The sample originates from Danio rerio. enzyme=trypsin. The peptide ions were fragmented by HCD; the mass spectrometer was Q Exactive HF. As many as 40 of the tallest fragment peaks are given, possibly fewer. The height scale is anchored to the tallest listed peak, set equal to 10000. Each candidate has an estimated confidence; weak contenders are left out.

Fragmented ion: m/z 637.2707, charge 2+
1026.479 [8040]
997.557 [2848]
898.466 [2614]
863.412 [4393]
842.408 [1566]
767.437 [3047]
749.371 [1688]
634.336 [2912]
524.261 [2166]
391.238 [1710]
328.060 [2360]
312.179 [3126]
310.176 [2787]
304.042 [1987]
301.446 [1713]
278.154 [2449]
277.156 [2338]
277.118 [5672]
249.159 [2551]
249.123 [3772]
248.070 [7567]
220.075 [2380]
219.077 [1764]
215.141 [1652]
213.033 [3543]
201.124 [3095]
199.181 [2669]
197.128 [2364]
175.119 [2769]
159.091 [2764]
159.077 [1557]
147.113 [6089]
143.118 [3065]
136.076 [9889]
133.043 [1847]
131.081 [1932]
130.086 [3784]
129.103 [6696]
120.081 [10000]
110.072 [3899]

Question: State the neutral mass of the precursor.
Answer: With 1.00728 as the proton mass, (m/z − 1.00728) × 2 = 1272.527 Da.

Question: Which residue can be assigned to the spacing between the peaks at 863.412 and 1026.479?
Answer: A gap of 163.067 fits tyrosine (Y), residue mass 163.063.

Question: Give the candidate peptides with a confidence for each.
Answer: SC[Carbamidomethyl]YNDGWLMK
Probability: 0.99

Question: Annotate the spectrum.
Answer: 147.113 = y1 | 278.154 = y2 | 391.238 = y3 | 634.336 = y5 | 749.371 = y6 | 863.412 = y7 | 1026.479 = y8 | 248.070 = b2 | 129.103 = y1-H2O | 130.086 = y1-NH3 | 220.075 = a2 | 133.043 = immonium C(cam) | 136.076 = immonium Y | 159.091 = immonium W

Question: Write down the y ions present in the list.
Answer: y1, y2, y3, y5, y6, y7 and y8.

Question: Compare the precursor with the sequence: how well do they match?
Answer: The expected m/z is 637.2706, making the error +0.1 ppm.

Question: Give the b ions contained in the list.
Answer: b2.